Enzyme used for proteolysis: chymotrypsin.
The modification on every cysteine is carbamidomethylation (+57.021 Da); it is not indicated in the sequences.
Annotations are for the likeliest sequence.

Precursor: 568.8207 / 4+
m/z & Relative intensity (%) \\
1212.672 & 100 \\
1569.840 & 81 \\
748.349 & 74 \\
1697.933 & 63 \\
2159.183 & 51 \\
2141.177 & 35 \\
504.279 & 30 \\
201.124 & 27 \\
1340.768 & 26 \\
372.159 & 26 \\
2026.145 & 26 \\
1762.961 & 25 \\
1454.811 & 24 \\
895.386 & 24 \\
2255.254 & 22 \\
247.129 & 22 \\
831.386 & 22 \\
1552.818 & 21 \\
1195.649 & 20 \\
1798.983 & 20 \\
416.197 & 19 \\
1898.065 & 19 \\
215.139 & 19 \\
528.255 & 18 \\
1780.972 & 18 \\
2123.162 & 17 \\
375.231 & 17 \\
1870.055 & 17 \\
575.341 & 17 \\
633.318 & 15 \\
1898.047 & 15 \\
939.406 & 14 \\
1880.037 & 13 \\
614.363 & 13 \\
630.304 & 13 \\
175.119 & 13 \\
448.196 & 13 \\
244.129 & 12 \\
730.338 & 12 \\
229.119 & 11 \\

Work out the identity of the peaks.
247.129: y2; 575.341: y5; 614.363: b5; 1212.672: b10; 1340.768: b11; 1454.811: b12; 1569.840: b13; 1697.933: b14; 1798.983: b15; 1898.047: b16; 2026.145: b17; 2141.177: b18; 229.119: y2-H2O; 1195.649: b10-NH3; 1552.818: b13-NH3; 1780.972: b15-H2O; 1880.037: b16-H2O; 2123.162: b18-H2O; 1870.055: a16; 201.124: TV internal; 215.139: TL internal; 244.129: DK internal

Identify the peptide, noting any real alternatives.
1) KTLRDRVEVDKNDKTVKDL, probability 0.99

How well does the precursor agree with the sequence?
Referenced to the computed m/z of 568.8209, the error is -0.4 ppm.

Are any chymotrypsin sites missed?
1 (after L3).

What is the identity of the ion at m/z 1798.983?
m/z: 1798.983 | Ion: b15 | Description: the first 15 residues (KTLRDRVEVDKNDKT), charge 1+

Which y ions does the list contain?
y2 and y5.